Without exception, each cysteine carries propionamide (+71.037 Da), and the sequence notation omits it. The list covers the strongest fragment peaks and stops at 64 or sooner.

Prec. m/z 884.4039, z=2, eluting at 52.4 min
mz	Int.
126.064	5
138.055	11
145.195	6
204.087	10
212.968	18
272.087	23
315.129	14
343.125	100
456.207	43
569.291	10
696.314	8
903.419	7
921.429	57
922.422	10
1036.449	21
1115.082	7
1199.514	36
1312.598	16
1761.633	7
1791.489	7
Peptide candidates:
* [Formyl]-ENALLYDPQSSSSSNK: uncertain, 40%
Measured neutral mass: 1766.793 Da
Labelled peaks: 272.087 = b2; 315.129 = a3; 343.125 = b3; 456.207 = b4; 569.291 = b5; 696.314 = y7; 903.419 = y9-H2O; 921.429 = y9; 1036.449 = y10; 1199.514 = y11; 1312.598 = y12

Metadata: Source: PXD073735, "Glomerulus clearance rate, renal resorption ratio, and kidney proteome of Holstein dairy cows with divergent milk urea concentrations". Taxonomy: Bos taurus. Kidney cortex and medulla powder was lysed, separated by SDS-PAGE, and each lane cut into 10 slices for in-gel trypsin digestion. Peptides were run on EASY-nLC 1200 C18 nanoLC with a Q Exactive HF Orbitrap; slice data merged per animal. Peptides were produced with trypsin as the protease. Data acquired on Q Exactive HF.